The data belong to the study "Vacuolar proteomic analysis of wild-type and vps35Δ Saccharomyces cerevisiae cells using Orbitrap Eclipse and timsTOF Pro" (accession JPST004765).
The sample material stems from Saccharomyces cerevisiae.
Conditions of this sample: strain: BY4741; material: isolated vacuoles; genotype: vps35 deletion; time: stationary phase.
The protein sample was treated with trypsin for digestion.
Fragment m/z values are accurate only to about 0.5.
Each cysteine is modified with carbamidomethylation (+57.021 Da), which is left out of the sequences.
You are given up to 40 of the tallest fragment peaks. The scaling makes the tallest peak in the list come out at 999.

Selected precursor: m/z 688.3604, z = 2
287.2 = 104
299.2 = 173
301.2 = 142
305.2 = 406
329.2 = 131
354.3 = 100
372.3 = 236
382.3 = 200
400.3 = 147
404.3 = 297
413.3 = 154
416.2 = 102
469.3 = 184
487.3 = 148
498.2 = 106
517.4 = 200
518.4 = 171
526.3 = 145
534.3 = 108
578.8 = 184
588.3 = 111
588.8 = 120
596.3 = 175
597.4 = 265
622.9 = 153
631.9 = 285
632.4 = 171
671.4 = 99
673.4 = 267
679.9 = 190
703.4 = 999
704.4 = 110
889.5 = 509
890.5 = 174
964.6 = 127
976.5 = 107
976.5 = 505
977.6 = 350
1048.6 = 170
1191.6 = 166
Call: LAGSASWGELVTGK, probability 99%
Modified residues: none | Chemical formula: C61H98N16O20 | Theoretical neutral mass: 1374.7143 Da | Explained intensity: 68% | Bonds covered: 9 of 13 | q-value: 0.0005 | Species: Saccharomyces cerevisiae | Stretches of unproven order: G3-S4, G8-E9, T12-K14
Labelled peaks: y3-H2O = 287.2; a4 = 301.2; y3 = 305.2; b4 = 329.2; a5 = 372.3; b5-H2O = 382.3; b5 = 400.3; y4 = 404.3; b6-H2O = 469.3; b6 = 487.3; y5 = 517.4; y12 2+ = 596.3; y13 2+ = 631.9; b7 = 673.4; y7 = 703.4; y7 isotope = 704.4; y8 = 889.5; y8 isotope = 890.5; y9 = 976.5; y9 isotope = 977.6; y12 = 1191.6